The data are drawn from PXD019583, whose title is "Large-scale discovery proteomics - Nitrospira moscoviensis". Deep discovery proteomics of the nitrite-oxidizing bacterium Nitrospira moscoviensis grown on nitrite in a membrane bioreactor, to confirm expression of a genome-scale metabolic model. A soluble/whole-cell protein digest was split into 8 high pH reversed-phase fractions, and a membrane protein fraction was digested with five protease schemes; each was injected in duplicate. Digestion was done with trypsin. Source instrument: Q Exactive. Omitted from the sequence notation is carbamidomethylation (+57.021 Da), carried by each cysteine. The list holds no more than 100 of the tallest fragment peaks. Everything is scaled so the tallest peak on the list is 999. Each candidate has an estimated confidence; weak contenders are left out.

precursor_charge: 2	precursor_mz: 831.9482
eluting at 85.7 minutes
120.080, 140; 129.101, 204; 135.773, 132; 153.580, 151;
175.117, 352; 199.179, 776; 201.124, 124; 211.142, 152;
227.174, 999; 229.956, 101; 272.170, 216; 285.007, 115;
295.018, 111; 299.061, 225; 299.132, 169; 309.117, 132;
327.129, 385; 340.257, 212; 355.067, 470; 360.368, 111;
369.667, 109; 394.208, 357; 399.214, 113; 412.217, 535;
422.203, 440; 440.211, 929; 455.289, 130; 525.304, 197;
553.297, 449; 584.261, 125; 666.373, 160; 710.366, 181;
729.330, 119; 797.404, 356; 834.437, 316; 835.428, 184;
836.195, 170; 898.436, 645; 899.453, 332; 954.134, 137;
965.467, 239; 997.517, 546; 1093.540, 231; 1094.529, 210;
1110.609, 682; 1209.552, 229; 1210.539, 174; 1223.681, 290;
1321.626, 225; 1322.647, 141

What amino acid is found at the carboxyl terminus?
R (arginine).

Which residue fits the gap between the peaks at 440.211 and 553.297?
The gap amounts to 113.086; the matching residue is leucine or isoleucine (L/I) at residue mass 113.084.

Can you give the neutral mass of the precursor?
1661.882 Da, calculated as (m/z − 1.00728) × 2.

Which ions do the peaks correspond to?
175.117 y1 +R
272.170 y2 +P
710.366 y6
797.404 y7 +S
399.214 y7++
898.436 y8 +T
997.517 y9 +V
1110.609 y10 +L
1223.681 y11 +I
327.129 b3 +(pyro)-QNT
440.211 b4 +I
553.297 b5 +I
666.373 b6 +L
309.117 b3-H2O
422.203 b4-H2O
299.132 a3
412.217 a4
525.304 a5
340.257 internal IIL

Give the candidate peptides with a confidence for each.
(pyro)-QNTIILVTSAVHMPR (0.99)